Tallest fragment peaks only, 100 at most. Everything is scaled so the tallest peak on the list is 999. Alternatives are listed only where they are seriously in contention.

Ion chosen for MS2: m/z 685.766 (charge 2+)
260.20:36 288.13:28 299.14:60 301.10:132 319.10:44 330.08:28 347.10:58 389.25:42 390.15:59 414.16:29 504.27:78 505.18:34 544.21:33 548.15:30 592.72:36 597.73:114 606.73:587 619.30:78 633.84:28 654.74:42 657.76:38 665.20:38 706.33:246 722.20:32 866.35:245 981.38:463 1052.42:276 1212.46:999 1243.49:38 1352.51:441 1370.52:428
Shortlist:
- GTC[Carbamidomethyl]ADC[Carbamidomethyl]SDDELK, very strong, 99%
Molecular formula: C51H83N15O25S2
Monoisotopic mass: 1369.5126 Da
Explained intensity: 81%
Backbone bonds with an ion: 8 of 11
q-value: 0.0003
Neutral mass: 1369.517 Da
Residues the ladder does not order: G1-T2, D9-E10, L11-K12
Matched peaks:
y2 260.20
y4 504.27
y5 619.30
y6 706.33
y7 866.35
y8 981.38
y9 1052.42
y10 1212.46
y10++ 606.73
b3 319.10
b4 390.15
b5 505.18
b6 665.20
y10-H2O++ 597.73
b3-H2O 301.10
precursor 1370.52
int C[Carbamidomethyl]AD 347.10

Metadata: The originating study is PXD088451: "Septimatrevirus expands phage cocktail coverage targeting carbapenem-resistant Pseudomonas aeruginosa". The proteins had been digested by trypsin. The instrument used was timsTOF HT.